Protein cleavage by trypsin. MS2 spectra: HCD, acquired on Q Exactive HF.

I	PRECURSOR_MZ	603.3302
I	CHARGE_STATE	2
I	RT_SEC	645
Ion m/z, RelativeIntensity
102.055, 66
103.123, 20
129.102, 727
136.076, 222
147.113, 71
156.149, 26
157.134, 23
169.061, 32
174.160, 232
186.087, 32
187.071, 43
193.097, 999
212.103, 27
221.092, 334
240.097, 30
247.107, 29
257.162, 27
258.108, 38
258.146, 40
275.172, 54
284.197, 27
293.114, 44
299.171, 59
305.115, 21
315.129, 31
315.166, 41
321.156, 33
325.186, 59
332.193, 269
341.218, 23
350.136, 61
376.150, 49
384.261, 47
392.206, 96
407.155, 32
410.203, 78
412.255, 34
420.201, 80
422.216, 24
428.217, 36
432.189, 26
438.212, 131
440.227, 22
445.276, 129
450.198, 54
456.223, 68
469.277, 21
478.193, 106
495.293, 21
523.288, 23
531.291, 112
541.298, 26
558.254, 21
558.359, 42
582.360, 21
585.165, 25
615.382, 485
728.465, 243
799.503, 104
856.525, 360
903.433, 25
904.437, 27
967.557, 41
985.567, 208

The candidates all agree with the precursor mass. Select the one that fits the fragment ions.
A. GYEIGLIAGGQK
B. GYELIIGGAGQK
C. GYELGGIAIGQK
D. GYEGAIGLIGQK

GYEGAIGLIGQK, candidate D. How many b and y ions match? 7 for A, 7 for B, 8 for C and 14 for D.

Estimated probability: 0.99
Fragment annotation: 147.113 (y1), 275.172 (y2), 332.193 (y3), 445.276 (y4), 558.359 (y5), 615.382 (y6), 728.465 (y7), 799.503 (y8), 856.525 (y9), 985.567 (y10), 221.092 (b2), 350.136 (b3), 407.155 (b4), 478.193 (b5), 129.102 (y1-H2O), 257.162 (y2-H2O), 258.146 (y2-NH3), 315.166 (y3-NH3), 967.557 (y10-H2O), 193.097 (a2), 450.198 (a5), 169.061 (int. EG-H2O), 186.087 (int. GQ), 187.071 (int. EG), 240.097 (int. EGA-H2O), 258.108 (int. EGA), 284.197 (int. IGL), 293.114 (int. YE), 299.171 (int. IGQ), 341.218 (int. GLIG), 412.255 (int. LIGQ), 102.055 (imm E), 136.076 (imm Y)